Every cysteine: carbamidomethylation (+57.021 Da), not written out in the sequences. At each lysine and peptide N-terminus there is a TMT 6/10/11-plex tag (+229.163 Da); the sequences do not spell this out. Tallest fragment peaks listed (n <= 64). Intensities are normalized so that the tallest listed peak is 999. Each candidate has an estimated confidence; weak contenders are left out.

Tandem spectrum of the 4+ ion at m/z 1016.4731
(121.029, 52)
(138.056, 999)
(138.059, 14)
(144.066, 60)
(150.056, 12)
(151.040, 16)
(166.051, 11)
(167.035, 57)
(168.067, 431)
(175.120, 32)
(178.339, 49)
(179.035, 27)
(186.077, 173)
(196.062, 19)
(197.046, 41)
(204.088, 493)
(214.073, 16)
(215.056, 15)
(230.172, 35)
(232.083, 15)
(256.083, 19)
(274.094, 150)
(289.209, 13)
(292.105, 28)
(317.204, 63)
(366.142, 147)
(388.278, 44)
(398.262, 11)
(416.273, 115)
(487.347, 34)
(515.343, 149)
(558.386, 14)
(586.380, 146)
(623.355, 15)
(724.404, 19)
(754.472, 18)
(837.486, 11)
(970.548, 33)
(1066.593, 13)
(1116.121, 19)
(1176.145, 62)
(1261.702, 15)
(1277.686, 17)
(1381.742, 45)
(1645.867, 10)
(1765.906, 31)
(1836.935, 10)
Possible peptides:
  SVVAPATDGGLN(HexNAc4Hex5NeuAc1)LTSTFLR picked at isotope +1, probability 0.90
Calculated mass: 4060.8560 Da
Bond coverage: 10 of 18
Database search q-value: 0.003
Source protein: Prostaglandin-H2 D-isomerase (PTGDS, P41222)
Precursor neutral mass: 4061.863 Da (M+1 peak)
Residues the ladder does not order: P5-A6, T7-D8, G9-N12, S15-L18
Fragment matches:
ion	m/z
HexNAc fragment	138.056
HexNAc fragment	144.066
HexNAc-2H2O	168.067
y1	175.120
HexNAc-H2O	186.077
HexNAc	204.088
tag ion	230.172
NeuAc-H2O	274.094
a1	289.209
NeuAc	292.105
b1	317.204
HexHexNAc	366.142
a2	388.278
b2-H2O	398.262
b2	416.273
a3	487.347
b3	515.343
a4	558.386
b4	586.380
y5	623.355
y6	724.404
b6	754.472
y7	837.486
b8	970.548
Y1 2+	1176.145
Y2 2+	1277.686

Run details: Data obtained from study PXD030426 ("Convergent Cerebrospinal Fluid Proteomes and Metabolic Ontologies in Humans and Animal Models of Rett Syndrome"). The study's record names Homo sapiens and Rattus norvegicus. Digestion enzyme: trypsin. Instrument used: Orbitrap Fusion Lumos. Fragmentation used: HCD.